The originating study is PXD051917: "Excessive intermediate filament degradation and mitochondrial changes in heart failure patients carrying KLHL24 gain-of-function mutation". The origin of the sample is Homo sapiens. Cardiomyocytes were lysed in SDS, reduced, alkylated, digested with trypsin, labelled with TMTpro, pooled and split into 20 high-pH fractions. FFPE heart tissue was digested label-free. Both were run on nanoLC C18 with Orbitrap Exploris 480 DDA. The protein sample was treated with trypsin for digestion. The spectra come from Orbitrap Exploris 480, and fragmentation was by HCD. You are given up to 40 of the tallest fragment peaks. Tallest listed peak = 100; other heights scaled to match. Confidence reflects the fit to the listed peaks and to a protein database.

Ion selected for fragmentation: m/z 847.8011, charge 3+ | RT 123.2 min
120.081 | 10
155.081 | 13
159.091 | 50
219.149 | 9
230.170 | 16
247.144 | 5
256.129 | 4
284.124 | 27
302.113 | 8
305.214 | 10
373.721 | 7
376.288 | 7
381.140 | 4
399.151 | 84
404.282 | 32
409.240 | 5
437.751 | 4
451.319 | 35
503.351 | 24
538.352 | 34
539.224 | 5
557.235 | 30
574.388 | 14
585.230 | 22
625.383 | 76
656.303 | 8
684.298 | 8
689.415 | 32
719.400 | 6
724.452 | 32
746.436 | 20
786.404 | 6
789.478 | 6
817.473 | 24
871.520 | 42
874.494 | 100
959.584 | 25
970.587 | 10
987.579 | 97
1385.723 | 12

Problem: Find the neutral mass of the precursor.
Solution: 2540.381 Da, i.e. (m/z − 1.00728) × 3.

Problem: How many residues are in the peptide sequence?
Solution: 19 residues in total.

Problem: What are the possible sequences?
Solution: (tmtpro)-VVADGAGLPGEDWVFVSSK(tmtpro)
Probability: 0.99

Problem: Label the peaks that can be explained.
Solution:
451.319  y1
538.352  y2
625.383  y3
724.452  y4
871.520  y5
970.587  y6
404.282  b1
503.351  b2
574.388  b3
689.415  b4
746.436  b5
817.473  b6
874.494  b7
987.579  b8
1385.723  b12
376.288  a1
789.478  a6
959.584  a8
155.081  int(PG)
219.149  int(VF-CO)
247.144  int(VF)
284.124  int(PGE)
302.113  int(DW)
399.151  int(PGED)
585.230  int(PGEDW)
684.298  int(PGEDWV)
120.081  immonium F
159.091  immonium W
305.214  tag ion

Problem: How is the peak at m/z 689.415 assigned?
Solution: m/z 689.415 is identified as b4, representing the first 4 residues (VVAD), charge 1+.

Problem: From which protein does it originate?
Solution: GDP-L-fucose synthase (GFUS, Q13630), residues 26 to 44.

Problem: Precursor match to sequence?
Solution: Theoretical m/z = 847.7997, thus error = +1.7 ppm.

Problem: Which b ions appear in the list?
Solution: b1, b2, b3, b4, b5, b6, b7, b8 and b12.